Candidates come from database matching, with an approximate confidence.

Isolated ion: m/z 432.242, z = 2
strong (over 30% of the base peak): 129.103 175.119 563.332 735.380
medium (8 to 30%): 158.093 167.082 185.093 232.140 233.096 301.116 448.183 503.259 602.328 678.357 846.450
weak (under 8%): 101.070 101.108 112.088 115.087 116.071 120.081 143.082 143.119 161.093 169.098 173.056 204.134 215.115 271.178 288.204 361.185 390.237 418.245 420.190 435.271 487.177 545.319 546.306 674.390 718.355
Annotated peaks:
  175.119 y_1 +R
  288.204 y_2 +I
  435.271 y_3 +F
  563.332 y_4 +Q
  678.357 y_5 +D
  735.380 y_6 +G
  158.093 y_1-NH3
  271.178 y_2-NH3
  418.245 y_3-NH3
  545.319 y_4-H2O
  546.306 y_4-NH3
  718.355 y_6-NH3
  169.098 b_2-NH3
  101.108 a_1
  173.056 int GD
  301.116 int GDQ
  448.183 int GDQF
  101.070 Q immonium
  112.088 R-NH3 immonium
  120.081 F immonium
Top candidate: KGDQFIR 0.99
Modified residues: none | Elemental formula: C38H62N12O11 | Share of listed intensity explained: 63%

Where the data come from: Cleaved with trypsin. Acquisition was done on Q Exactive.